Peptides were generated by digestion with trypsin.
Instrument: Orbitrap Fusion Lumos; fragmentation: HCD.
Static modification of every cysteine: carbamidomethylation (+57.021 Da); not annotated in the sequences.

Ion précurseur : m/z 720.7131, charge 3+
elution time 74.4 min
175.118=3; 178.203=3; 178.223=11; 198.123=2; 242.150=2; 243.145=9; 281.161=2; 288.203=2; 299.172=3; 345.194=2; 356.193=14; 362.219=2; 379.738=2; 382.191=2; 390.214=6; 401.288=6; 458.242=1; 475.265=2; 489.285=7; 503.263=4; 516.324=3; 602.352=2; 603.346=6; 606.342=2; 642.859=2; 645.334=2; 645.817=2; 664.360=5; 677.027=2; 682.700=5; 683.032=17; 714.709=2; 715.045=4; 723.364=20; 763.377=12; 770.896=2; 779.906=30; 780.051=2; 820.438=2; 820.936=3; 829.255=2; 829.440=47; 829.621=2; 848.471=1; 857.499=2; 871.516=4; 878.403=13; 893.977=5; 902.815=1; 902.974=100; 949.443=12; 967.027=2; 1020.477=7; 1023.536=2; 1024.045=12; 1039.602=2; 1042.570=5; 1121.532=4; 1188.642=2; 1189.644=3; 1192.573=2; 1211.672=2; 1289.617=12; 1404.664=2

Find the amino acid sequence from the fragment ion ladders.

For the precursor at m/z 720.7131 in charge state 3+, the neutral mass is 2159.117 Da.

y series, reading in from the C-terminus, initial value water plus a proton (19.018):
y1 175.118: +156.100 = R
y2 288.203: +113.085 = L/I
y3 401.288: +113.085 = L/I
y5 603.346: +202.058 = perhaps A + M, or D + S (order unknown)
y6 763.377: +160.031 = C(+57.02)
y7 878.403: +115.026 = D
y8 949.443: +71.040 = A
y9 1020.477: +71.034 = A
y10 1121.532: +101.055 = T
y11 1192.573: +71.041 = A
y12 1289.617: +97.044 = P
Subtract the last y ion from the whole peptide (MH+): 870.51 = a gap of unknown composition

b series, N-terminal end first, starting from the mass of a proton (1.007):
b? 356.193: +355.186 = a gap of unknown composition
b? 503.263: +147.070 = F
b? 871.516: +368.253 = a gap of unknown composition
b? 1039.602: +168.086 = perhaps A + P (order unknown)

The steps fix [355.186]F[368.253]PATAADC[202.058]LLR, where a mass stands for residues that they leave open. L stands for leucine or isoleucine, which have the same mass.

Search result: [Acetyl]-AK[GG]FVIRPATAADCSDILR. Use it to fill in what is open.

[Acetyl]-AK[GG] weighs 355.186, for the gap of 355.186.
VIR weighs 368.254, for the gap of 368.253.
SD weighs 202.059, for the gap of 202.058.
Calculated mass 2159.116 Da; observed 2159.117 Da.

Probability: 0.99
Fragment matches:
- 175.118: y1
- 288.203: y2
- 356.193: b2
- 362.219: internal K[GG]F-CO
- 382.191: y6²⁺
- 390.214: internal K[GG]F
- 401.288: y3
- 475.265: a3
- 489.285: internal K[GG]FV
- 503.263: b3
- 603.346: y5
- 683.032: y17³⁺
- 714.709: p-H2O³⁺
- 715.045: p-NH3³⁺
- 723.364: y13²⁺
- 763.377: y6
- 779.906: y14²⁺
- 820.438: y15-H2O²⁺
- 820.936: y15-H2O²⁺ 13C
- 829.440: y15²⁺
- 871.516: b6
- 878.403: y7
- 893.977: y16-H2O²⁺
- 902.974: y16²⁺
- 949.443: y8
- 1020.477: y9
- 1024.045: y17²⁺
- 1039.602: b8
- 1121.532: y10
- 1192.573: y11
- 1289.617: y12